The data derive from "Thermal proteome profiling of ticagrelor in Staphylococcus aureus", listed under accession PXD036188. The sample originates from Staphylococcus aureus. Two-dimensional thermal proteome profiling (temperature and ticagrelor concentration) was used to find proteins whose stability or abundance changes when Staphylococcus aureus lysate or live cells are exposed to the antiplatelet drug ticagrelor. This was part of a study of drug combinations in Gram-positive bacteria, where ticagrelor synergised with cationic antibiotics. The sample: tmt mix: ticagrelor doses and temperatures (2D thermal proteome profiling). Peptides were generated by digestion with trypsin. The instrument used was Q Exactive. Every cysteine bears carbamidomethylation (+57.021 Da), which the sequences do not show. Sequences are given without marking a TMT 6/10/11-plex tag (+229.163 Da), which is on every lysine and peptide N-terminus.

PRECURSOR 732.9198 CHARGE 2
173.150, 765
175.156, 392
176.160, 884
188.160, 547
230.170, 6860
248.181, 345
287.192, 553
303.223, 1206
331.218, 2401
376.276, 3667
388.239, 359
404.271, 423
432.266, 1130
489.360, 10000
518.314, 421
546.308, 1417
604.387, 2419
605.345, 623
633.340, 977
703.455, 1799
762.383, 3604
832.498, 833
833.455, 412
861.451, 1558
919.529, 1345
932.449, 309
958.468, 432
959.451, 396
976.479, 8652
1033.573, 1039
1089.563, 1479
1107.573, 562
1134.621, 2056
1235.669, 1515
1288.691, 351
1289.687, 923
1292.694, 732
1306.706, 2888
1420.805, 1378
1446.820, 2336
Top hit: TTNSEVDLK (very strong, 99%)
Modified residues: only the fixed ones | Monoisotopic mass: 1463.8237 Da | Mass error: +0.9 ppm | Matched intensity: 79% | Bonds covered: 8 of 8 | Neutral mass: 1463.825 Da | Stretches of unproven order: none
Peaks accounted for:
173.150, 765 "?"
175.156, 392 "?"
176.160, 884 "?"
188.160, 547 "?"
230.170, 6860 "whole tag"
248.181, 345 "?"
287.192, 553 "?"
303.223, 1206 "a1"
331.218, 2401 "b1"
376.276, 3667 "y1"
388.239, 359 "?"
404.271, 423 "a2"
432.266, 1130 "b2"
489.360, 10000 "y2"
518.314, 421 "a3"
546.308, 1417 "b3"
604.387, 2419 "y3"
605.345, 623 "a4"
633.340, 977 "b4"
703.455, 1799 "y4"
762.383, 3604 "b5"
832.498, 833 "y5"
833.455, 412 "a6"
861.451, 1558 "b6"
919.529, 1345 "y6"
932.449, 309 "?"
958.468, 432 "b7-H2O"
959.451, 396 "b7-NH3"
976.479, 8652 "b7"
1033.573, 1039 "y7"
1089.563, 1479 "b8"
1107.573, 562 "?"
1134.621, 2056 "y8"
1235.669, 1515 "?"
1288.691, 351 "?"
1289.687, 923 "?"
1292.694, 732 "?"
1306.706, 2888 "?"
1420.805, 1378 "?"
1446.820, 2336 "?"